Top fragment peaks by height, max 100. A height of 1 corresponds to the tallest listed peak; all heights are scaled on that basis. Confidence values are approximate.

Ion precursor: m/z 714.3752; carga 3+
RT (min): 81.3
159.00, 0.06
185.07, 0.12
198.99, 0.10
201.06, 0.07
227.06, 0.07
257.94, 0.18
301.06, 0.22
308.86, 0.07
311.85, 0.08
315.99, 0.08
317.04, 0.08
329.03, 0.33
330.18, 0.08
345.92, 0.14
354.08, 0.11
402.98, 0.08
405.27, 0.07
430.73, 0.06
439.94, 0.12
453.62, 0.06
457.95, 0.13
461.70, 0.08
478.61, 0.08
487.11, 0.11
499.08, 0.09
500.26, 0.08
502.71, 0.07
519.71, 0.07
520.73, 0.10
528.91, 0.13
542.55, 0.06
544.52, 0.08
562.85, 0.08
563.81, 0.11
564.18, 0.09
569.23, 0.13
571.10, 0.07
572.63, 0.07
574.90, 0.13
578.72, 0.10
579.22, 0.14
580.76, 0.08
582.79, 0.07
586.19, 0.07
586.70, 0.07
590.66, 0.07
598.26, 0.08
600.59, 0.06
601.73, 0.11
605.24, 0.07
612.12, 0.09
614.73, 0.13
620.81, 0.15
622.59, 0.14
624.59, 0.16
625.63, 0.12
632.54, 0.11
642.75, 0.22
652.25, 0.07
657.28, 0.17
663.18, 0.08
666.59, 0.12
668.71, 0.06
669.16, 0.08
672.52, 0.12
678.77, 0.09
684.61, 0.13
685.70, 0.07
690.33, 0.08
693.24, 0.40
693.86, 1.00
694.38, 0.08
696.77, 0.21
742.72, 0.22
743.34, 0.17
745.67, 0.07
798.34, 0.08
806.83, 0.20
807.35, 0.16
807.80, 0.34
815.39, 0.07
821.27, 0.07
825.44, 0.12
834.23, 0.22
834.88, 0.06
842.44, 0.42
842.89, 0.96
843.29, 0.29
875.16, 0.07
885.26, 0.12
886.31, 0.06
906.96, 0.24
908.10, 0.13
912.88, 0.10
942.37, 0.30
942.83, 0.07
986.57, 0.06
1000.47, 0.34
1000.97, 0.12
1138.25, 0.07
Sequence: AADAEAQVTGAYAPIGRPVGAR
Confidence: confident, 99%
Modified residues: none; Formula: C92H149N29O30; Calculated mass: 2140.1025 Da; Precursor mass error: +0.6 ppm; Explained intensity: 36%; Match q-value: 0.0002; Neutral mass: 2140.104 Da
Assignments:
| m/z | ion |
|---|---|
| 257.94 | b3 |
| 329.03 | b4 |
| 457.95 | b5 or b10^2 |
| 461.70 | y9^2 |
| 499.08 | y5 |
| 574.90 | b12^2 |
| 579.22 | y11^2 |
| 614.73 | y12^2 |
| 642.75 | y13^2 |
| 657.28 | b7 |
| 693.86 | y14^2 |
| 742.72 | y15^2 |
| 806.83 | y16^2 |
| 825.44 | y8 |
| 842.89 | y17^2 |
| 906.96 | y18^2 |
| 942.37 | y19^2 |
| 1000.47 | y20^2 |

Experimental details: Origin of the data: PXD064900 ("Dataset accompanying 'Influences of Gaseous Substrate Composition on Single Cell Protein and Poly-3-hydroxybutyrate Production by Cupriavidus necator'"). Sample origin: Cupriavidus necator H16. Conditions of this sample: strain: H16 (ATCC 17699); material: cell pellet; medium: defined minimal medium DSM 55 modified. For digestion, trypsin was used. Spectrometer: Orbitrap Fusion Lumos. MS2 resolution: low (0.5 m/z tolerance).